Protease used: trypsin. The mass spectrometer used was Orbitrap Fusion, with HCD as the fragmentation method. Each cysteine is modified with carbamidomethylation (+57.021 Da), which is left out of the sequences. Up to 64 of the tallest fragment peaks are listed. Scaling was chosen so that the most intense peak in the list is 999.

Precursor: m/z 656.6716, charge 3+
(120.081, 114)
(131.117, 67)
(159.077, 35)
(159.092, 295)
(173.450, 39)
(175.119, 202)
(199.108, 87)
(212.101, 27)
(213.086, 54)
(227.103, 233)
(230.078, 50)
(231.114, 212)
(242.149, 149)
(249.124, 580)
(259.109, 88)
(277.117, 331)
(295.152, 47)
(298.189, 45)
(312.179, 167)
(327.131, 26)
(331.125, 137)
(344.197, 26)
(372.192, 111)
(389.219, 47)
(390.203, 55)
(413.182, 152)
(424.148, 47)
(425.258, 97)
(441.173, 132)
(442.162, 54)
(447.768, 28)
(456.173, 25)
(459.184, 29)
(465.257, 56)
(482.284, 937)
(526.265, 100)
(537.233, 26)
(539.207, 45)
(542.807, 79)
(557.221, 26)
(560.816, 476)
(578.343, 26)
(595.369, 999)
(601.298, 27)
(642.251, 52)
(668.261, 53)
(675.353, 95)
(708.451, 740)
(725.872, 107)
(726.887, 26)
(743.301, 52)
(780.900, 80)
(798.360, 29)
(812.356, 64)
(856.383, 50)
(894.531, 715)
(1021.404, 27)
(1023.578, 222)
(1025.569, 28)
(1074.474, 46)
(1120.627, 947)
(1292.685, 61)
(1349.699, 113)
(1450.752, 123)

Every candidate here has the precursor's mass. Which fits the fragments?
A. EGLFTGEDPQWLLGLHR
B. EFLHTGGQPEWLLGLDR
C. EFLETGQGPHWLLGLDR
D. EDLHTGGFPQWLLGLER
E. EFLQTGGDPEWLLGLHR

E
Series b and y, matched ions: 10 for A, 3 for B, 3 for C, 1 for D and 20 for E.

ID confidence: very high
Annotated peaks: immonium F = 120.081, internal-TG = 159.077, immonium W = 159.092, y1 = 175.119, internal-PE-CO = 199.108, internal-DP = 213.086, internal-PE = 227.103, internal-GGD = 230.078, internal-LQ = 242.149, a2 = 249.124, b2-H2O = 259.109, b2 = 277.117, y2-NH3 = 295.152, y5 2+ = 298.189, y2 = 312.179, internal-GGDP = 327.131, internal-TGGD = 331.125, b3-H2O = 372.192, internal-FLQ = 389.219, b3 = 390.203, internal-PEW = 413.182, y3 = 425.258, y7 2+ = 447.768, y4-NH3 = 465.257, y4 = 482.284, internal-PEWL = 526.265, y9 2+ = 560.816, y5-NH3 = 578.343, y5 = 595.369, b5-H2O = 601.298, y12 2+ = 675.353, y6 = 708.451, y13 2+ = 725.872, y14-H2O 2+ = 780.900, y7 = 894.531, y8 = 1023.578, b10 = 1074.474, y9 = 1120.627, y11 = 1292.685, y12 = 1349.699, y13 = 1450.752